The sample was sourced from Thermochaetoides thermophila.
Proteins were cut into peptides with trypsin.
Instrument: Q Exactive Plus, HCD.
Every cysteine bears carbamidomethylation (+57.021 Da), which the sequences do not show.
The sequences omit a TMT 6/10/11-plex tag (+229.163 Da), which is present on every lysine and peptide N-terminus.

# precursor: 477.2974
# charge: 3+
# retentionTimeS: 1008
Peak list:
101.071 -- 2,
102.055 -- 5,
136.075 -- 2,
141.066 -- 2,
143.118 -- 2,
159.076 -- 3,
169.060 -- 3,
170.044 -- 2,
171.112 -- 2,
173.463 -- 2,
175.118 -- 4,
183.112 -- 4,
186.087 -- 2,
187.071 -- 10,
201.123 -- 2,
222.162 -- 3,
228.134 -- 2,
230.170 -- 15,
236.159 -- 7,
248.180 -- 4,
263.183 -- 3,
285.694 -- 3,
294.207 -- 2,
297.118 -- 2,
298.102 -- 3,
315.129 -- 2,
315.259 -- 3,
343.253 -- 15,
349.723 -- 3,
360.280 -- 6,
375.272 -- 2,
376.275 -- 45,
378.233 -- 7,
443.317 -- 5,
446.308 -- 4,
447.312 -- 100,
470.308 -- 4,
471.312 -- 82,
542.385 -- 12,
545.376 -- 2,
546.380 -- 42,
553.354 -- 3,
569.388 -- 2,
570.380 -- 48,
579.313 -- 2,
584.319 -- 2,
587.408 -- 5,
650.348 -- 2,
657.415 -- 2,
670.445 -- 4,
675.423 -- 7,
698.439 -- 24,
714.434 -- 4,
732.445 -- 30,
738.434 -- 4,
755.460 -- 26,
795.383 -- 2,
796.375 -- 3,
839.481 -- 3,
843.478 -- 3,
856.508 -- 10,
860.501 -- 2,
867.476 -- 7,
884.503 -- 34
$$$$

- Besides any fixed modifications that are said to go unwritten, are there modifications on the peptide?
  No reportable modification.

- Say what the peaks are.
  {"376.275": "y1 +K", "447.312": "y2 +A", "546.380": "y3 +V", "675.423": "y4 +E", "732.445": "y5 +G", "860.501": "y6 +Q", "343.253": "b1 +L", "471.312": "b2 +Q", "570.380": "b3 +V", "698.439": "b4 +Q", "755.460": "b5 +G", "884.503": "b6 +E", "657.415": "y4-H2O", "714.434": "y5-H2O", "843.478": "y6-NH3", "553.354": "b3-NH3", "738.434": "b5-NH3", "867.476": "b6-NH3", "315.259": "a1", "443.317": "a2", "542.385": "a3", "670.445": "a4", "856.508": "a6", "143.118": "VA-CO internal", "159.076": "GE-CO internal", "169.060": "GE-H2O internal", "171.112": "VA internal", "186.087": "QG internal", "187.071": "GE internal", "228.134": "QV internal", "297.118": "QGE-H2O internal", "315.129": "QGE internal", "101.071": "Imm-Q", "102.055": "Imm-E", "230.170": "tag ion"}

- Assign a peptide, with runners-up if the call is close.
  LQVQGEVAK
Estimated confidence: near certain

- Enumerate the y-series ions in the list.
  y1, y2, y3, y4, y5 and y6.

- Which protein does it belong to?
  Mitochondrial aspartate-glutamate transporter AGC1 (CTHT_0052990, G0SDU1, Chaetomium thermophilum), residues 470 to 478.